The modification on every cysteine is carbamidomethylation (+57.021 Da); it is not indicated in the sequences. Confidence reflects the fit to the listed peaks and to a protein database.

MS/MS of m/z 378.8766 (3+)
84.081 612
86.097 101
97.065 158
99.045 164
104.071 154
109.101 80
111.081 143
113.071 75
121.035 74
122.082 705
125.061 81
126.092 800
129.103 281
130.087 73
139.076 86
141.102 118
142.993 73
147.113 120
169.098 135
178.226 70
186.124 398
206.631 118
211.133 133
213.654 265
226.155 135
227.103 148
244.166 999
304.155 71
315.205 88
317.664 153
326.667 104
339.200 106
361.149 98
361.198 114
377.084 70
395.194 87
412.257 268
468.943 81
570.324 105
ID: PEPAK(ac)SAPAPK
Confidence in the match: 99%
Elemental formula: C51H83N13O16; Calculated mass: 1133.6081 Da; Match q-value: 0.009; Measured neutral mass: 1133.608 Da
Matched peaks:
imm(K-NH3)	84.081
imm(K(ac)-NH3)	126.092
y1-H2O	129.103
y1-NH3	130.087
y1	147.113
y4 2+	206.631
y2-H2O	226.155
b2	227.103
y2	244.166
y3	315.205
b6-H2O 2+	317.664
b6 2+	326.667
b4	395.194
y4	412.257
y6	570.324

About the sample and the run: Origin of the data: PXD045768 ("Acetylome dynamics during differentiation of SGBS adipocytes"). Sample organism: Homo sapiens. Sample conditions: strain: SGBS; material: differentiating adipocytes (cells); treatment: adipogenic differentiation; extract: acetyl-lysine immunoaffinity enriched peptides. Protein digestion was performed with trypsin. Mass spectrometer: Q Exactive HF.